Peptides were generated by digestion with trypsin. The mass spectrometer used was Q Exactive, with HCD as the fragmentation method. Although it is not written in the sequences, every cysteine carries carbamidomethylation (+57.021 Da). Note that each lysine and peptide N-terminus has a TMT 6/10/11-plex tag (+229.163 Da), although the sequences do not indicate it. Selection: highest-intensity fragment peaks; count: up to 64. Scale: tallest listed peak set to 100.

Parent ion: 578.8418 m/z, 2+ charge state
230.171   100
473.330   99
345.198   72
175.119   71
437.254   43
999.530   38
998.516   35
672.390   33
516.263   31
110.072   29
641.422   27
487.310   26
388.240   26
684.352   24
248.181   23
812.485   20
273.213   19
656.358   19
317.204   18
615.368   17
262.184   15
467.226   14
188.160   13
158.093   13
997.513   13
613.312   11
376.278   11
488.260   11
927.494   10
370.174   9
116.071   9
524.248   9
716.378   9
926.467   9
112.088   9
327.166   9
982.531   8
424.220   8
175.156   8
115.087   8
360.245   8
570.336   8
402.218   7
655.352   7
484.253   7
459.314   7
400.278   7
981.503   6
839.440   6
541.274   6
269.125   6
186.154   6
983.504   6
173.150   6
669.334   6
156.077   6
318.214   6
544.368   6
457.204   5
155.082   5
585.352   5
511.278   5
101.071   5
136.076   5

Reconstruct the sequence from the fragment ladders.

For precursor m/z 578.8418 and charge 2+: neutral mass 1155.669 Da.

y ladder as read from the C-terminus, with water plus a proton (19.018) as the base:
y1 376.278: +357.260 = K(+229.16)
y2 473.330: +97.052 = P
y3 544.368: +71.038 = A
y4 641.422: +97.054 = P
y6 812.485: +171.063 = a gap that could be G + N
The whole peptide (MH+) lies 344.19 above the last y ion, matching perhaps D, after taking off the terminal +229.16

b ladder, read from the N-terminal end, beginning with a proton (1.007):
b1 345.198: +344.191 = perhaps D, after taking off the terminal +229.16
b2 402.218: +57.020 = G
b3 516.263: +114.045 = N
b4 613.312: +97.049 = P
b5 684.352: +71.040 = A
Gap from the last b ion to MH+ - H2O: 454.31 = a gap that could be K(+229.16) + P

The steps fix <344.191>GNPAPK, where a mass stands for residues that they leave open.

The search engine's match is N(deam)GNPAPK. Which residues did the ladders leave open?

344.191 Da is (tmt)-N(deam), whose residues add up to 344.190.
Calculated mass 1155.665 Da; observed 1155.669 Da.

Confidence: 0.99
Assignments:
- 230.17: intact tag
- 473.33: y2
- 345.20: b1
- 516.26: b3
- 641.42: y4
- 684.35: b5
- 812.49: y6
- 656.36: a5
- 317.20: a1
- 613.31: b4
- 376.28: y1
- 402.22: b2
- 269.13: int. GNP
- 544.37: y3